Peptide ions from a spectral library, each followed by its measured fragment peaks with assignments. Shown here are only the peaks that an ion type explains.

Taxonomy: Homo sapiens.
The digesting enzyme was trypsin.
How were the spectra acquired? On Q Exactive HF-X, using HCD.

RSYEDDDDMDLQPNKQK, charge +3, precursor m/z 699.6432
614.362 (100) = y5+
1242.419 (63) = b10+
996.355 (62) = b8+
725.395 (23) = y6-NH3+
881.320 (20) = b7+
340.198 (18) = int. PNK
468.256 (15) = int. QPNK
147.112 (15) = y1+
651.271 (15) = b5+
766.294 (14) = b6+
307.684 (14) = y5++
1355.520 (12) = b11+
536.243 (11) = b4+
597.331 (11) = y5-NH3+
258.143 (10) = y2-NH3+
970.523 (10) = y8+
242.149 (10) = int. LQ
1483.536 (10) = b12+
247.074 (10) = int. DM
275.169 (9) = y2+
363.202 (9) = y6-NH3++
855.495 (8) = y7+
1127.377 (8) = b9+
403.263 (8) = y3+
978.338 (7) = b8-H2O+
212.102 (7) = int. PN
231.061 (7) = int. DD
257.159 (7) = y2-H2O+
407.201 (6) = b3+
621.710 (6) = b10++
517.310 (6) = y4+
Estimated probability: 99%

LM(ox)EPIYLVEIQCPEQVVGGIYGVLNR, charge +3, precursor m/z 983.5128
948.526 (100) = y9+
1047.595 (77) = y10+
355.161 (43) = int. PEQ
721.399 (40) = y6+
891.505 (29) = y8+
558.335 (28) = y5+
876.449 (27) = b7+
1500.813 (26) = y14+
975.523 (23) = b8+
402.246 (23) = y3+
763.368 (23) = b6+
1146.669 (20) = y11+
1104.563 (17) = b9+
390.172 (15) = b3+
454.229 (15) = int. PEQV
1603.818 (14) = y15+
227.102 (12) = int. EP
261.126 (12) = b2+
715.402 (11) = int. PIYLVE
487.291 (11) = int. PIYL
600.299 (11) = b5+
458.170 (11) = int. QCPE
289.161 (10) = y2+
Estimated probability: 99%